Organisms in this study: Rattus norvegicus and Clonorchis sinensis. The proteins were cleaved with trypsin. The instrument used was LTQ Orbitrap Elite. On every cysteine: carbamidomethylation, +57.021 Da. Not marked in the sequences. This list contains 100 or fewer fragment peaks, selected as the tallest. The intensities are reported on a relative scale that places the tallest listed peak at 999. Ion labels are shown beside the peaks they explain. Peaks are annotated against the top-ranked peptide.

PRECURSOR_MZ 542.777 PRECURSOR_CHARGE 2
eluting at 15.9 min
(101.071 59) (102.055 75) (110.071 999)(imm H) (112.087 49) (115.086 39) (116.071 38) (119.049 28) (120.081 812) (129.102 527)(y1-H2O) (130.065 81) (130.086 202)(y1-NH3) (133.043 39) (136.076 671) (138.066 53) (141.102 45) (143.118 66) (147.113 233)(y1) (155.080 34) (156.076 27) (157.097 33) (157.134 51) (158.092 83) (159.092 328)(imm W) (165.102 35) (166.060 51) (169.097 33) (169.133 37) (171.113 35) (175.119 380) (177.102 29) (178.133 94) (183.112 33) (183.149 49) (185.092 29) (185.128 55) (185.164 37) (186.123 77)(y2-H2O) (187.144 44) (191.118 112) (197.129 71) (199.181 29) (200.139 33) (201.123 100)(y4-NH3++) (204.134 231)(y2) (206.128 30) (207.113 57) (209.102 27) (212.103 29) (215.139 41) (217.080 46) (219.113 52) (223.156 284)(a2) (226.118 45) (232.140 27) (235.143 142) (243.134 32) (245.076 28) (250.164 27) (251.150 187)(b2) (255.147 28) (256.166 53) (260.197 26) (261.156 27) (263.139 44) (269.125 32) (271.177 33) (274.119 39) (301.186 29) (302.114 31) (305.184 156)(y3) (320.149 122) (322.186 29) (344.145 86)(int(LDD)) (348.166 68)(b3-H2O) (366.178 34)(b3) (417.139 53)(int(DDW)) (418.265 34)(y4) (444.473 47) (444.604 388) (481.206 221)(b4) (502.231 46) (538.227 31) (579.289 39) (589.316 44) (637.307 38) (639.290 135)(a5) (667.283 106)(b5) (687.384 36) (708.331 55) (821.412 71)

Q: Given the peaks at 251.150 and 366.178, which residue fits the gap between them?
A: A residue mass of 115.027, that of aspartate (D), matches the observed gap of 115.028.

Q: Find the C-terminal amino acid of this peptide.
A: Lysine, K.

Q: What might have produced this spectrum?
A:
1. HLDDWITGK (0.99)

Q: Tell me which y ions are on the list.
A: y1, y2, y3 and y4.

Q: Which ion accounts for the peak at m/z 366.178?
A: The ion at m/z 366.178 is b3, corresponding to the first 3 residues (HLD), charge 1+.